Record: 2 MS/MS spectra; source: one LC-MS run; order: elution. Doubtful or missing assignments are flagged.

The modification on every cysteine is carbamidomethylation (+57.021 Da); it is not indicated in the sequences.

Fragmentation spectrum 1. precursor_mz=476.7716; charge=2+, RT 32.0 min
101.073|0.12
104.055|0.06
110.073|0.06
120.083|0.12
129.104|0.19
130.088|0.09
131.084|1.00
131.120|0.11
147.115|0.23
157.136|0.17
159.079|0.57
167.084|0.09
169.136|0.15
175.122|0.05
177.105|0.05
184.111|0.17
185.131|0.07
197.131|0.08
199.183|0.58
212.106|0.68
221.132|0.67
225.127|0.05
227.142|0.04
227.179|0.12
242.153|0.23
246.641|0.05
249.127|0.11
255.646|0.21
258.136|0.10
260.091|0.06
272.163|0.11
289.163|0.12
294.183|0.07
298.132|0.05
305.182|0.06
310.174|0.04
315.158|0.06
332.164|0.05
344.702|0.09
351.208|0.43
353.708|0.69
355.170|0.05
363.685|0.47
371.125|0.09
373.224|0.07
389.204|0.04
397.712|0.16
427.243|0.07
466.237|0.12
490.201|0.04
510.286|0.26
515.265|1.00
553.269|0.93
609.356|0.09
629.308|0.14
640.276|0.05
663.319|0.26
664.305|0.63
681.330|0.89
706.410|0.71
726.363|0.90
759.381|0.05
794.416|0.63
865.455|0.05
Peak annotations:
y1: 175.122
y3: 289.163
y5: 515.265
y5++: 258.136
y6: 629.308
y6++: 315.158
y7: 726.363
y7++: 363.685
b2: 227.179
y7-NH3++: 355.170
a2: 199.183
Likeliest peptide: IIPNPEGGR [moderate]
Likely also present: TFPVHTPR [z=2] - b2 249.127, y3 373.224, y4 510.286, y5 609.356, y6 706.410

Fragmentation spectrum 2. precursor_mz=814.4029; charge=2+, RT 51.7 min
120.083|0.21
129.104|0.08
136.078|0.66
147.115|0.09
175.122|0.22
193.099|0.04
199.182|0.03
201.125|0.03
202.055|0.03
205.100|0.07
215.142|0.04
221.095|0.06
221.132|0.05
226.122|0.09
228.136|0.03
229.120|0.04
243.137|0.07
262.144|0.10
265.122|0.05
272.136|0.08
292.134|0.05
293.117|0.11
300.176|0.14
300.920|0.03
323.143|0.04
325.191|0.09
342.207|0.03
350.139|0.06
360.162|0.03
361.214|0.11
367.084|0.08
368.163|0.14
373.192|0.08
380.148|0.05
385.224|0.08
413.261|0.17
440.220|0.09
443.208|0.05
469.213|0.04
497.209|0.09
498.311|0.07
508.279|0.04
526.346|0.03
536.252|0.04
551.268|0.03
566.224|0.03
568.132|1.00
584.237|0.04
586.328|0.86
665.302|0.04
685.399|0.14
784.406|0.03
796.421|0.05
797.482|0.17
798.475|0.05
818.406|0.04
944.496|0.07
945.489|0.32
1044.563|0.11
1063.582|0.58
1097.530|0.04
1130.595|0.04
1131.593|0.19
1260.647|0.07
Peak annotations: -
Likeliest peptide: no peptide assigned

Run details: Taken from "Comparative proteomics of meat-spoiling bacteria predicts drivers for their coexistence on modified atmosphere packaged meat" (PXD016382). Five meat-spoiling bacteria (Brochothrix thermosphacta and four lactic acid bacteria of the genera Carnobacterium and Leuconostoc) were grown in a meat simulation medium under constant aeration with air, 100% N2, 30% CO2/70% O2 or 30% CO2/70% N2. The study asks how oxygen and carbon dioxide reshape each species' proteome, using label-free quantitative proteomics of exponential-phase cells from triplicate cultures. Recorded for this sample: material: bacterial cells; medium: meat simulation medium; time: exponential growth phase. Cleaved with trypsin. Mass spectrometer: Q Exactive HF-X. Fragmentation method: HCD.